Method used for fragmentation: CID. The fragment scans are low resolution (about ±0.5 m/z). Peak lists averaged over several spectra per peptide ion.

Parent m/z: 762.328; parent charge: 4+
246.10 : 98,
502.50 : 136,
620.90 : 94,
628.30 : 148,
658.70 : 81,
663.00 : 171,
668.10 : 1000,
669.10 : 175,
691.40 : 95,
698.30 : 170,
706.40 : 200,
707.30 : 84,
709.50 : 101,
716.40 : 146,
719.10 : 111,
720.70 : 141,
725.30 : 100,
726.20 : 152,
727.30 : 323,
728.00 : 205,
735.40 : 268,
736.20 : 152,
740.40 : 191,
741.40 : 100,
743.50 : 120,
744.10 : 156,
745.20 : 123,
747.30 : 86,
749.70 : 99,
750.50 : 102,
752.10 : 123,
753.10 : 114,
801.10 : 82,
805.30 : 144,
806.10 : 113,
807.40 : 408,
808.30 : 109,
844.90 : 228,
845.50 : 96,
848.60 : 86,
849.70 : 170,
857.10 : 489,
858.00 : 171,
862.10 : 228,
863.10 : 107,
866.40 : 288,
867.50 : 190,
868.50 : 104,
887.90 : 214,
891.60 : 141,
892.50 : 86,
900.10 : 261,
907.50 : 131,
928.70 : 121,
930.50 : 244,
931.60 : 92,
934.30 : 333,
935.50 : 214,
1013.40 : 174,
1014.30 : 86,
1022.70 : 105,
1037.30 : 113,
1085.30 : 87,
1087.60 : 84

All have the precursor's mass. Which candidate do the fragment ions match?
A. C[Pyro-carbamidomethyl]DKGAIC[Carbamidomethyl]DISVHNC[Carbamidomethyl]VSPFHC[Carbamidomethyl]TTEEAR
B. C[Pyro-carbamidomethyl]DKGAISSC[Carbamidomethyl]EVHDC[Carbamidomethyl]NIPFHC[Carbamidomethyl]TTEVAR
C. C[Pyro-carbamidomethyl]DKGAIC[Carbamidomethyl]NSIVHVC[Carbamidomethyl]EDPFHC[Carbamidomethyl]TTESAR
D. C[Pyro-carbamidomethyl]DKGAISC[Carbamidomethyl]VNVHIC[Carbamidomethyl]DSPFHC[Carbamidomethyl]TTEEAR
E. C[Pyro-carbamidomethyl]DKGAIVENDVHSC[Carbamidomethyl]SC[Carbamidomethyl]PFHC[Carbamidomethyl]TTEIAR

D
Counting the matched b and y ions gives 17 for A, 10 for B, 12 for C, 25 for D and 11 for E.

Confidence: very strong
Assignments: y11++ at 668.10, b15++ at 857.10, y20+++ at 807.40, b24+++ at 934.30, y7 at 866.40, y15++ at 930.50, y14++ at 862.10, y6 at 706.40, y7 isotope at 867.50, b12++ at 663.00, b7-NH3 at 698.30, b6 at 628.30, y13++ at 805.30, b16-H2O++ or b23+++ at 891.60, y17++ at 1037.30, b18++ at 1022.70, y2 at 246.10, y6 isotope at 707.30